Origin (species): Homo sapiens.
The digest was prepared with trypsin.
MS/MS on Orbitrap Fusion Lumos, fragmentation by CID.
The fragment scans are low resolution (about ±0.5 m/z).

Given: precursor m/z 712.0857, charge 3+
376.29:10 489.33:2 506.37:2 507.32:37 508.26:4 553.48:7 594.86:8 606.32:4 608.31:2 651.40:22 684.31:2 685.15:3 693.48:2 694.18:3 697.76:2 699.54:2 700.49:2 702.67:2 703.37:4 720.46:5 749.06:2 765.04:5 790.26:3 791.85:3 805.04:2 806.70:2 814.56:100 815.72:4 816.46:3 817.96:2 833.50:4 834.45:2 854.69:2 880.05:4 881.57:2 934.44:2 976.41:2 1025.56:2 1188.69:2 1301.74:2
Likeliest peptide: (tmt)-IPIPLM(ox)DYILNVMK(tmt)
Estimated probability: 99%
Chemical formula: C94[13C]8H170N18[15N]2O24S2 | Calculated monoisotopic mass: 2133.2347 Da | Error: +0.2 ppm | Matched intensity: 82% | Bond coverage: 8 of 13 | Stretches of unproven order: I1-I3, P4-D7
Fragment assignments:
376.29 10 y1
489.33 2 y2-H2O
506.37 2 ?
507.32 37 y2
508.26 4 y2+i
553.48 7 b3
594.86 8 b8^2
606.32 4 y3
608.31 2 ?
651.40 22 b9^2
684.31 2 ?
685.15 3 ?
693.48 2 ?
694.18 3 ?
697.76 2 ?
699.54 2 ?
700.49 2 ?
702.67 2 ?
703.37 4 y4-NH3
720.46 5 y4
749.06 2 ?
765.04 5 b11^2
790.26 3 ?
791.85 3 ?
805.04 2 ?
806.70 2 ?
814.56 100 b12^2
815.72 4 ?
816.46 3 y5-NH3
817.96 2 ?
833.50 4 y5
834.45 2 y5+i
854.69 2 ?
880.05 4 b13^2
881.57 2 ?
934.44 2 ?
976.41 2 ?
1025.56 2 b7
1188.69 2 b8
1301.74 2 b9